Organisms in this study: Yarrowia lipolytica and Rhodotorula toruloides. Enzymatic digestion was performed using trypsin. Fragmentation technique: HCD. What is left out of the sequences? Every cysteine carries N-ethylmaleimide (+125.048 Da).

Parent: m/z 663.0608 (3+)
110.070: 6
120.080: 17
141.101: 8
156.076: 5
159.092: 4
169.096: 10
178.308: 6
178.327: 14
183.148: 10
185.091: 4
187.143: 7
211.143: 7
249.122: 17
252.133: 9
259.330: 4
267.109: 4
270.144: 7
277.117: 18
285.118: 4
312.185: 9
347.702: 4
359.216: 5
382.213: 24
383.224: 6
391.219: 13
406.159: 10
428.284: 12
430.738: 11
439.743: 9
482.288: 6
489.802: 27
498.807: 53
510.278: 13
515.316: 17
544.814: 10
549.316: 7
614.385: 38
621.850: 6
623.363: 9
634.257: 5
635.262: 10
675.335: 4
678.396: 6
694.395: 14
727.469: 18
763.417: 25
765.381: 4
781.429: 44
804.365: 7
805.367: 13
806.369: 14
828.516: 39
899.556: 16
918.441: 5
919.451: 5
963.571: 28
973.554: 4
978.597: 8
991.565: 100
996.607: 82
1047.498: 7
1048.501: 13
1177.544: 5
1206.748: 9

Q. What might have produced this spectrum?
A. RGPAQLASPLPATIVSPLAK, secure

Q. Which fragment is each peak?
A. {"141.101": "internal PA-CO", "169.096": "internal PA", "183.148": "internal PL-CO", "185.091": "internal SP", "211.143": "internal PL", "252.133": "internal PAT-H2O", "270.144": "internal PAT", "312.185": "b6++", "347.702": "b7++", "382.213": "b4", "391.219": "b8++", "428.284": "y4", "430.738": "b9-H2O++", "439.743": "b9++", "489.802": "y10-H2O++", "498.807": "y10++", "510.278": "b5", "515.316": "y5", "544.814": "b11++", "614.385": "y6", "621.850": "b13-H2O++", "623.363": "b6", "678.396": "b14-H2O++", "694.395": "b7", "727.469": "y7", "763.417": "b8-H2O", "781.429": "b8", "828.516": "y8", "899.556": "y9", "963.571": "a10", "973.554": "b10-H2O", "978.597": "y10-H2O", "991.565": "b10", "996.607": "y10", "1206.748": "y12"}

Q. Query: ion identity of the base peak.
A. That's b10 at m/z 991.565, in other words the first 10 residues (RGPAQLASPL), charge 1+.

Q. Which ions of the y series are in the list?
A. y4, y5, y6, y7, y8, y9, y10 and y12.

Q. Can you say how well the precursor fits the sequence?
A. The m/z should be 663.0615 in theory, so the error is -1.0 ppm.